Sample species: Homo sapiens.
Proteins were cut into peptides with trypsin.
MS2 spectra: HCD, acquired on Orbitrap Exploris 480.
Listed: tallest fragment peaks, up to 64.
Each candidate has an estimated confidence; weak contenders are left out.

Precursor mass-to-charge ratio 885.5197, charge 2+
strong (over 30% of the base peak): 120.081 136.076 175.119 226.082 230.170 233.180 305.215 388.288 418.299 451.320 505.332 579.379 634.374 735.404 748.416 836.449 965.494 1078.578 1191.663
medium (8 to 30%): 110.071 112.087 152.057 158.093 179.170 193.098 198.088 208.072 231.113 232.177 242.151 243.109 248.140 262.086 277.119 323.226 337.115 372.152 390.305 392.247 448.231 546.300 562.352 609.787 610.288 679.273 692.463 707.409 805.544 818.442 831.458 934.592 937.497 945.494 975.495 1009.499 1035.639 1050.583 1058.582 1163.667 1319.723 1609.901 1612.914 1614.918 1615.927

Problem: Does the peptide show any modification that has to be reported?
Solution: Yes, the peptide bears acetylation on the N-terminus, a TMTpro tag on K3 and a TMTpro tag on K9.

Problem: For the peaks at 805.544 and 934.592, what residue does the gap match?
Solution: The difference is 129.048, which corresponds to glutamate (E), residue mass 129.043.

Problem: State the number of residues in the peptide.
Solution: A total of 9 residues.

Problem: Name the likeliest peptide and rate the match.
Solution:
- (+42.01)-MEK(+304.21)TELIQK(+304.21) - 99%

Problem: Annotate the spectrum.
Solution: b5 = 965.494, b6 = 1078.578, tag ion = 305.215, y1 = 451.320, y2 = 579.379, b3 = 735.404, b7 = 1191.663, b4 = 836.449, y2-NH3 = 562.352, y3 = 692.463, a6 = 1050.583, a5 = 937.497, y4 = 805.544, y5 = 934.592, y6 = 1035.639, b4-H2O = 818.442, b8 = 1319.723, a3 = 707.409, a7 = 1163.667

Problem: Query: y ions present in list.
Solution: y1, y2, y3, y4, y5 and y6.